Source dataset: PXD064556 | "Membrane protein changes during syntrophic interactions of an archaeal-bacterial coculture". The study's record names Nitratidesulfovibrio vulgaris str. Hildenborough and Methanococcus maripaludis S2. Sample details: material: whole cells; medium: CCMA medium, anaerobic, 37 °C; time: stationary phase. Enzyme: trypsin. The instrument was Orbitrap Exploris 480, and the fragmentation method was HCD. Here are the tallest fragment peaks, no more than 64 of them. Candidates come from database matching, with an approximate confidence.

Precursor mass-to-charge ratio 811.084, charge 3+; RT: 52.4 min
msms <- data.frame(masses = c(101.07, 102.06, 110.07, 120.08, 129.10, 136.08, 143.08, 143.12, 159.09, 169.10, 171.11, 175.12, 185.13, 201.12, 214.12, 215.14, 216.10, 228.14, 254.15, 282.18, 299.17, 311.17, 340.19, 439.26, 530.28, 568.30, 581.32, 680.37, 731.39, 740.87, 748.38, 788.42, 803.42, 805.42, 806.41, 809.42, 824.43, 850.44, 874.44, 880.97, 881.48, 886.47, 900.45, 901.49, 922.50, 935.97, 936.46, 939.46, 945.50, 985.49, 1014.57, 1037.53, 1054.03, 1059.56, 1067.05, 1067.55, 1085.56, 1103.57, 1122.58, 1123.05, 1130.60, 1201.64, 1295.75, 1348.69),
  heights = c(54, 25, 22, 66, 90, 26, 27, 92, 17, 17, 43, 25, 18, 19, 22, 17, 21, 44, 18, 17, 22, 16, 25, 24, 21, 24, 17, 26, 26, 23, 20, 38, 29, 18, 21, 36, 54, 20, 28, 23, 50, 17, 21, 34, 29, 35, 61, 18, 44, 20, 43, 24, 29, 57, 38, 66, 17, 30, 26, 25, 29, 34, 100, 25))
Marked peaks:
mz,ion
143.12,a2
1067.55,y19^2+i
120.08,F immonium
1059.56,y9
101.07,Q immonium
824.43,y15^2
945.50,y17^2
171.11,b2
1067.05,y19^2
809.42,y7
1201.64,y11
922.50,y8
1130.60,y10
731.39,y13^2
136.08,Y immonium
680.37,y6
175.12,y1
102.06,E immonium
1348.69,y12
880.97,y16^2
299.17,b3
110.07,H immonium
530.28,y9^2
805.42,precursor-NH3^3
159.09,W immonium
Proposed sequence: GIQGWELADLFAAHLEGYAITR
ID confidence: high, 90%
Chemical formula: C112H167N29O32 | Backbone bonds with an ion: 14 of 21 | Source protein: Thioredoxin-disulfide reductase (trxB-2, Q72B02) | Residues: 56-77 | Stretches of unproven order: G1-I2, G4-W5, A8-D9, G17-T21